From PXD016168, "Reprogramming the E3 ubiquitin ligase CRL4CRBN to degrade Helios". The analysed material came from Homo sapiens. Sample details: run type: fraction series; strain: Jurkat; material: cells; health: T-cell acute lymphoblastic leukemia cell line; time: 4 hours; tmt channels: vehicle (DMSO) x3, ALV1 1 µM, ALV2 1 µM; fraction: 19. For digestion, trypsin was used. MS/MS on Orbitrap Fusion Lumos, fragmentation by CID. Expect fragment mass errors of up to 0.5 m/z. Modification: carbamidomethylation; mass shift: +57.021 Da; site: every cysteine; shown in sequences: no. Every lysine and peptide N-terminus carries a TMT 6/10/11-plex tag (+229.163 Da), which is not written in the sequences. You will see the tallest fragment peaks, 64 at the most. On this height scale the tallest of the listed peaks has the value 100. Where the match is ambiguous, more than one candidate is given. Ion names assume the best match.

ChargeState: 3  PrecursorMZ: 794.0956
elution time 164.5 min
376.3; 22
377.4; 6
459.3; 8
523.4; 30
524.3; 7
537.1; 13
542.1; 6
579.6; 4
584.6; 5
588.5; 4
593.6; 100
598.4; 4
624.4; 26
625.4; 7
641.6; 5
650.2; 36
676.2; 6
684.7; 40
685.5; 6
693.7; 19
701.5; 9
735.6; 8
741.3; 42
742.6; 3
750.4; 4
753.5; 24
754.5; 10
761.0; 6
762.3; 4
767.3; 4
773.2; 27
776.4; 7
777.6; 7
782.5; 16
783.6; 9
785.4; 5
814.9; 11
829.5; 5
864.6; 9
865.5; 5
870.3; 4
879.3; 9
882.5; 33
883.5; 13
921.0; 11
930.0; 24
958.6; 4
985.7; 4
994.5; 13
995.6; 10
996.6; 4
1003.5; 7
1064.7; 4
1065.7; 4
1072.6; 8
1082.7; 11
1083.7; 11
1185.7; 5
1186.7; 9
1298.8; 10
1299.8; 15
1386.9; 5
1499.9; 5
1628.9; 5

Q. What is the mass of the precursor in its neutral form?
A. 2379.265 Da, obtained as 3 × (m/z − 1.00728).

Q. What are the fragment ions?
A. y1 (376.3) | y2 (523.4) | y3 (624.4) | y4 (753.5) | y5 (882.5) | y6 (995.6) | y7 (1082.7) | y7 2+ (542.1) | y8 2+ (598.4) | y11 2+ (776.4) | b2 (459.3) | b4 (701.5) | b5 (829.5) | b6 (958.6) | b7 (1072.6) | b7 2+ (537.1) | b8 (1185.7) | b8 2+ (593.6) | b9 (1298.8) | b9 2+ (650.2) | b10 2+ (693.7) | b12 2+ (814.9) | b13 2+ (879.3) | y5-H2O (864.6) | y7-H2O (1064.7) | b10-H2O 2+ (684.7) | b11-H2O 2+ (741.3) | y2 isotope (524.3) | y3 isotope (625.4) | y4 isotope (754.5) | y5 isotope (883.5) | y6 isotope (996.6)

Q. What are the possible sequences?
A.
  TQEIQENLLSLEETM(ox)K, probability 99%